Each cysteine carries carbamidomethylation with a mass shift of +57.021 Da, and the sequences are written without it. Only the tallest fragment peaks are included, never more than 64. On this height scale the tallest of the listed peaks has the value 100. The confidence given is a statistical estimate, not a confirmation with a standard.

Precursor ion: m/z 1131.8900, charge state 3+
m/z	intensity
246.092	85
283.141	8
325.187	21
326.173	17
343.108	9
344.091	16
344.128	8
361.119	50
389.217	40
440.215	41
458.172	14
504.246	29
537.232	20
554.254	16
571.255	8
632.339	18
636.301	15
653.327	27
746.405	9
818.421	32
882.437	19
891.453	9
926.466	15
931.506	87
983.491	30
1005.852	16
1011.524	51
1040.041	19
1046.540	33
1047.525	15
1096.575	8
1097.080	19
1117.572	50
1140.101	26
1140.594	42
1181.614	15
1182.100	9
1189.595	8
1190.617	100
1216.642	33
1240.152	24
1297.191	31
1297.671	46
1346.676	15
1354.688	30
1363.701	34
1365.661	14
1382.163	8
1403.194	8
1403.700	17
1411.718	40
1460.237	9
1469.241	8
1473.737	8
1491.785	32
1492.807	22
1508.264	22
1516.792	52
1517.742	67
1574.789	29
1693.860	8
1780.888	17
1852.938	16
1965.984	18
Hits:
- NMDPLNDNVTSLLNASSDKFVADLWKDVDR via the M+1 peak 90%
Modified residues: none
Monoisotopic mass: 3391.6354 Da
Share of listed intensity explained: 80%
From protein: Myosin-11 (MYH11, P35749)
Protein positions: 595-624
Species: Homo sapiens
Precursor neutral mass: 3392.648 Da (M+1 peak)
Identified fragments:
m/z 246.092: b2
m/z 325.187: internal PLN
m/z 326.173: internal DPL
m/z 343.108: b3-H2O
m/z 344.091: b3-NH3
m/z 344.128: internal MDP
m/z 361.119: b3
m/z 389.217: y3
m/z 440.215: internal DPLN
m/z 458.172: b4
m/z 504.246: y4
m/z 571.255: b5
m/z 632.339: y5
m/z 653.327: internal PLNDNV
m/z 746.405: y12++
m/z 818.421: y6
m/z 882.437: y15-NH3++
m/z 926.466: y16++
m/z 931.506: y7
m/z 983.491: y17++
m/z 1011.524: y27+++
m/z 1040.041: y18++
m/z 1046.540: y8
m/z 1096.575: y19++
m/z 1097.080: y19++ 13C
m/z 1117.572: y9
m/z 1140.101: y20++
m/z 1140.594: y20++ 13C
m/z 1181.614: y21-H2O++
m/z 1182.100: y21-NH3++
m/z 1190.617: y21++
m/z 1216.642: y10
m/z 1240.152: y22++
m/z 1297.191: y23++
m/z 1346.676: y11-NH3
m/z 1354.688: y24++
m/z 1363.701: y11
m/z 1403.194: y25-NH3++
m/z 1403.700: y25-NH3++ 13C
m/z 1411.718: y25++
m/z 1491.785: y12
m/z 1508.264: y27-NH3++
m/z 1516.792: y27++
m/z 1693.860: y14
m/z 1780.888: y15
m/z 1965.984: y17

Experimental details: The material is from Homo sapiens. Protease: trypsin. Fragmentation mode: HCD.